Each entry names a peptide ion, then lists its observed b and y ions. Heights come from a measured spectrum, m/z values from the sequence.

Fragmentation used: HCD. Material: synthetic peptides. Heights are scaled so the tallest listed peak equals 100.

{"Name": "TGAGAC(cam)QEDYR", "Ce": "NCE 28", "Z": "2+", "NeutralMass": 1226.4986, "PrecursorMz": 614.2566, "data": [
  {"m_z": 159.076, "rel": 64, "label": "b2"},
  {"m_z": 175.119, "rel": 12, "label": "y1"},
  {"m_z": 230.114, "rel": 38, "label": "b3"},
  {"m_z": 287.135, "rel": 18, "label": "b4"},
  {"m_z": 338.182, "rel": 94, "label": "y2"},
  {"m_z": 358.172, "rel": 24, "label": "b5"},
  {"m_z": 435.674, "rel": 29, "label": "y6++"},
  {"m_z": 453.209, "rel": 20, "label": "y3"},
  {"m_z": 471.193, "rel": 10, "label": "y7++"},
  {"m_z": 499.703, "rel": 19, "label": "y8++"},
  {"m_z": 518.203, "rel": 6, "label": "b6"},
  {"m_z": 535.222, "rel": 54, "label": "y9++"},
  {"m_z": 563.733, "rel": 26, "label": "y10++"},
  {"m_z": 582.252, "rel": 32, "label": "y4"},
  {"m_z": 646.261, "rel": 3, "label": "b7"},
  {"m_z": 710.310, "rel": 49, "label": "y5"},
  {"m_z": 775.304, "rel": 3, "label": "b8"},
  {"m_z": 870.341, "rel": 100, "label": "y6"},
  {"m_z": 890.331, "rel": 19, "label": "b9"},
  {"m_z": 941.378, "rel": 33, "label": "y7"},
  {"m_z": 998.400, "rel": 85, "label": "y8"},
  {"m_z": 1053.394, "rel": 1, "label": "b10"},
  {"m_z": 1069.437, "rel": 17, "label": "y9"},
  {"m_z": 1126.458, "rel": 6, "label": "y10"}
]}

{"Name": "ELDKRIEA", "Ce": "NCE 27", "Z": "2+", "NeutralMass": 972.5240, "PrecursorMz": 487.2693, "data": [
  {"m_z": 219.098, "rel": 3, "label": "y2"},
  {"m_z": 243.134, "rel": 17, "label": "b2"},
  {"m_z": 308.692, "rel": 25, "label": "y5++"},
  {"m_z": 321.682, "rel": 3, "label": "b5++"},
  {"m_z": 358.161, "rel": 3, "label": "b3"},
  {"m_z": 366.206, "rel": 29, "label": "y6++"},
  {"m_z": 378.224, "rel": 7, "label": "b6++"},
  {"m_z": 422.748, "rel": 45, "label": "y7++"},
  {"m_z": 442.745, "rel": 70, "label": "b7++"},
  {"m_z": 488.283, "rel": 26, "label": "y4"},
  {"m_z": 616.378, "rel": 42, "label": "y5"},
  {"m_z": 642.357, "rel": 13, "label": "b5"},
  {"m_z": 731.405, "rel": 100, "label": "y6"},
  {"m_z": 755.441, "rel": 6, "label": "b6"},
  {"m_z": 844.489, "rel": 4, "label": "y7"},
  {"m_z": 884.484, "rel": 3, "label": "b7"}
]}

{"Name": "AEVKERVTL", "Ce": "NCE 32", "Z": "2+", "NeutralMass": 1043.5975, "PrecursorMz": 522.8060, "data": [
  {"m_z": 132.102, "rel": 7, "label": "y1"},
  {"m_z": 201.087, "rel": 72, "label": "b2"},
  {"m_z": 233.150, "rel": 12, "label": "y2"},
  {"m_z": 300.155, "rel": 4, "label": "b3"},
  {"m_z": 357.201, "rel": 11, "label": "b6++"},
  {"m_z": 373.232, "rel": 25, "label": "y6++"},
  {"m_z": 406.735, "rel": 6, "label": "b7++"},
  {"m_z": 422.766, "rel": 74, "label": "y7++"},
  {"m_z": 457.259, "rel": 10, "label": "b8++"},
  {"m_z": 487.287, "rel": 10, "label": "y8++"},
  {"m_z": 488.319, "rel": 15, "label": "y4"},
  {"m_z": 557.293, "rel": 3, "label": "b5"},
  {"m_z": 617.362, "rel": 68, "label": "y5"},
  {"m_z": 713.394, "rel": 7, "label": "b6"},
  {"m_z": 745.457, "rel": 100, "label": "y6"},
  {"m_z": 812.462, "rel": 5, "label": "b7"},
  {"m_z": 844.525, "rel": 69, "label": "y7"},
  {"m_z": 973.568, "rel": 4, "label": "y8"}
]}

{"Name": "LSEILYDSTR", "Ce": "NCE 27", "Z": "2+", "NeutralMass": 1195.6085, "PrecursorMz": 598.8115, "data": [
  {"m_z": 175.119, "rel": 3, "label": "y1"},
  {"m_z": 201.123, "rel": 22, "label": "b2"},
  {"m_z": 276.167, "rel": 2, "label": "y2"},
  {"m_z": 330.166, "rel": 52, "label": "b3"},
  {"m_z": 363.199, "rel": 16, "label": "y3"},
  {"m_z": 377.690, "rel": 4, "label": "y6++"},
  {"m_z": 434.232, "rel": 2, "label": "y7++"},
  {"m_z": 443.250, "rel": 30, "label": "b4"},
  {"m_z": 478.226, "rel": 29, "label": "y4"},
  {"m_z": 498.753, "rel": 1, "label": "y8++"},
  {"m_z": 556.334, "rel": 5, "label": "b5"},
  {"m_z": 641.289, "rel": 96, "label": "y5"},
  {"m_z": 754.373, "rel": 100, "label": "y6"},
  {"m_z": 867.457, "rel": 37, "label": "y7"},
  {"m_z": 996.500, "rel": 27, "label": "y8"},
  {"m_z": 1083.532, "rel": 22, "label": "y9"}
]}

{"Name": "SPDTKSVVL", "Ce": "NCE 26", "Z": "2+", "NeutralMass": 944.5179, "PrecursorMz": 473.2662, "data": [
  {"m_z": 132.102, "rel": 82, "label": "y1"},
  {"m_z": 185.092, "rel": 26, "label": "b2"},
  {"m_z": 231.170, "rel": 36, "label": "y2"},
  {"m_z": 300.119, "rel": 10, "label": "b3"},
  {"m_z": 358.185, "rel": 14, "label": "b7++"},
  {"m_z": 401.167, "rel": 10, "label": "b4"},
  {"m_z": 407.719, "rel": 30, "label": "b8++"},
  {"m_z": 429.750, "rel": 100, "label": "y8++"},
  {"m_z": 529.262, "rel": 12, "label": "b5"},
  {"m_z": 545.366, "rel": 7, "label": "y5"},
  {"m_z": 616.294, "rel": 9, "label": "b6"},
  {"m_z": 646.413, "rel": 16, "label": "y6"},
  {"m_z": 715.362, "rel": 79, "label": "b7"},
  {"m_z": 761.440, "rel": 48, "label": "y7"},
  {"m_z": 814.430, "rel": 94, "label": "b8"},
  {"m_z": 858.493, "rel": 5, "label": "y8"}
]}

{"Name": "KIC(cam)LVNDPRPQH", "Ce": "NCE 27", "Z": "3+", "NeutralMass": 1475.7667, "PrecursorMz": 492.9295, "data": [
  {"m_z": 156.077, "rel": 7, "label": "y1"},
  {"m_z": 317.675, "rel": 100, "label": "y5++"},
  {"m_z": 381.188, "rel": 2, "label": "y3"},
  {"m_z": 515.301, "rel": 1, "label": "b4"},
  {"m_z": 614.369, "rel": 2, "label": "b5"},
  {"m_z": 618.301, "rel": 4, "label": "y10++"},
  {"m_z": 634.342, "rel": 4, "label": "y5"},
  {"m_z": 661.356, "rel": 3, "label": "b11++"},
  {"m_z": 674.843, "rel": 2, "label": "y11++"},
  {"m_z": 843.439, "rel": 29, "label": "b7"},
  {"m_z": 863.412, "rel": 1, "label": "y7"}
]}

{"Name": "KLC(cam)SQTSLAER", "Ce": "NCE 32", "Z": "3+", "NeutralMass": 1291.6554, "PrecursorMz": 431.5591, "data": [
  {"m_z": 175.119, "rel": 36, "label": "y1"},
  {"m_z": 188.103, "rel": 2, "label": "y3++"},
  {"m_z": 242.186, "rel": 3, "label": "b2"},
  {"m_z": 244.645, "rel": 3, "label": "y4++"},
  {"m_z": 304.162, "rel": 16, "label": "y2"},
  {"m_z": 309.157, "rel": 1, "label": "b5++"},
  {"m_z": 375.199, "rel": 100, "label": "y3"},
  {"m_z": 402.217, "rel": 10, "label": "b3"},
  {"m_z": 488.283, "rel": 71, "label": "y4"},
  {"m_z": 575.315, "rel": 54, "label": "y5"},
  {"m_z": 617.308, "rel": 11, "label": "b5"},
  {"m_z": 676.362, "rel": 21, "label": "y6"},
  {"m_z": 718.355, "rel": 4, "label": "b6"},
  {"m_z": 805.387, "rel": 3, "label": "b7"}
]}

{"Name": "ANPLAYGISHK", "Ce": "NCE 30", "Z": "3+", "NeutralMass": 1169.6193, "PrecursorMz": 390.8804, "data": [
  {"m_z": 147.113, "rel": 22, "label": "y1"},
  {"m_z": 186.087, "rel": 65, "label": "b2"},
  {"m_z": 186.106, "rel": 4, "label": "y3++"},
  {"m_z": 242.648, "rel": 2, "label": "y4++"},
  {"m_z": 271.158, "rel": 4, "label": "y5++"},
  {"m_z": 283.140, "rel": 2, "label": "b3"},
  {"m_z": 284.172, "rel": 26, "label": "y2"},
  {"m_z": 352.690, "rel": 9, "label": "y6++"},
  {"m_z": 371.204, "rel": 59, "label": "y3"},
  {"m_z": 388.208, "rel": 9, "label": "y7++"},
  {"m_z": 396.224, "rel": 2, "label": "b4"},
  {"m_z": 444.751, "rel": 5, "label": "y8++"},
  {"m_z": 467.261, "rel": 2, "label": "b5"},
  {"m_z": 484.288, "rel": 12, "label": "y4"},
  {"m_z": 493.277, "rel": 24, "label": "y9++"},
  {"m_z": 541.309, "rel": 52, "label": "y5"},
  {"m_z": 704.373, "rel": 49, "label": "y6"},
  {"m_z": 775.410, "rel": 100, "label": "y7"},
  {"m_z": 888.494, "rel": 37, "label": "y8"}
]}

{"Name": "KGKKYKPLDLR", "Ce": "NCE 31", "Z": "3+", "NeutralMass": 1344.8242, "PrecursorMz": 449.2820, "data": [
  {"m_z": 175.119, "rel": 5, "label": "y1"},
  {"m_z": 186.124, "rel": 7, "label": "b2"},
  {"m_z": 288.203, "rel": 100, "label": "y2"},
  {"m_z": 307.187, "rel": 67, "label": "y5++"},
  {"m_z": 314.219, "rel": 13, "label": "b3"},
  {"m_z": 367.240, "rel": 19, "label": "b6++"},
  {"m_z": 371.235, "rel": 4, "label": "y6++"},
  {"m_z": 403.230, "rel": 17, "label": "y3"},
  {"m_z": 415.766, "rel": 4, "label": "b7++"},
  {"m_z": 442.314, "rel": 7, "label": "b4"},
  {"m_z": 472.308, "rel": 2, "label": "b8++"},
  {"m_z": 516.314, "rel": 17, "label": "y4"},
  {"m_z": 516.814, "rel": 9, "label": "y8++"},
  {"m_z": 529.821, "rel": 17, "label": "b9++"},
  {"m_z": 580.861, "rel": 3, "label": "y9++"},
  {"m_z": 605.377, "rel": 22, "label": "b5"},
  {"m_z": 609.372, "rel": 33, "label": "y10++"},
  {"m_z": 613.367, "rel": 85, "label": "y5"},
  {"m_z": 733.472, "rel": 12, "label": "b6"},
  {"m_z": 741.462, "rel": 5, "label": "y6"},
  {"m_z": 904.525, "rel": 9, "label": "y7"}
]}